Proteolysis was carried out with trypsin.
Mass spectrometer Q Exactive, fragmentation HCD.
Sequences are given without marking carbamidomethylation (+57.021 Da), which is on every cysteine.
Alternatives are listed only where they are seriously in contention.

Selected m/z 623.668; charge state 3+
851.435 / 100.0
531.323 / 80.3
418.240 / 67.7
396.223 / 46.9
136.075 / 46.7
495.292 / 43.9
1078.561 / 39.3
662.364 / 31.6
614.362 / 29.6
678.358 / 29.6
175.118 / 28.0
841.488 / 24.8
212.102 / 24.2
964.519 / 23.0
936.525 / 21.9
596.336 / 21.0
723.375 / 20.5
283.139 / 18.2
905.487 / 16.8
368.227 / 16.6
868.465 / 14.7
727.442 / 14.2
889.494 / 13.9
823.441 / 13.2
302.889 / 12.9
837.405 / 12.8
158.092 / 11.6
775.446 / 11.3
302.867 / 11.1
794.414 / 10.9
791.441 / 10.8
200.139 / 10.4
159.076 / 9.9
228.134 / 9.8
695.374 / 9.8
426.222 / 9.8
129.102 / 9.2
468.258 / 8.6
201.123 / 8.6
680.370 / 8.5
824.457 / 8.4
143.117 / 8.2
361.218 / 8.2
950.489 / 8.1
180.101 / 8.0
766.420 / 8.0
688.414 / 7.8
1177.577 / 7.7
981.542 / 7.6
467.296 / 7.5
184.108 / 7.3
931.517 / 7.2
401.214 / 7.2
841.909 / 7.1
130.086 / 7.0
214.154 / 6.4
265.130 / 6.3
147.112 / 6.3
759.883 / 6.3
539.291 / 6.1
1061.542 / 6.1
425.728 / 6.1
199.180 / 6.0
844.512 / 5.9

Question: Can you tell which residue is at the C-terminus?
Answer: R = arginine.

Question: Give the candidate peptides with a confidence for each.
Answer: [-17.0265]-QISRPSAAGINLM[+15.9949]IGSVR, 99%

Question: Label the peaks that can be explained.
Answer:
y1-NH3	158.092
int. SA	159.076
y1	175.118
int. IN-CO	200.139
int. IS	201.123
int. IN	228.134
y3	361.218
y7++	396.223
y4-NH3	401.214
y4	418.240
b9++	426.222
b4	468.258
y5	531.323
y6-CH4SO	614.362
y6	678.358
b7	723.375
y7-CH4SO	727.442
a8	766.420
y7	791.441
b8	794.414
a9	823.441
y8-CH4SO	841.488
b9	851.435
y8	905.487
a10	936.525
b10	964.519
b11-NH3	1061.542
b11	1078.561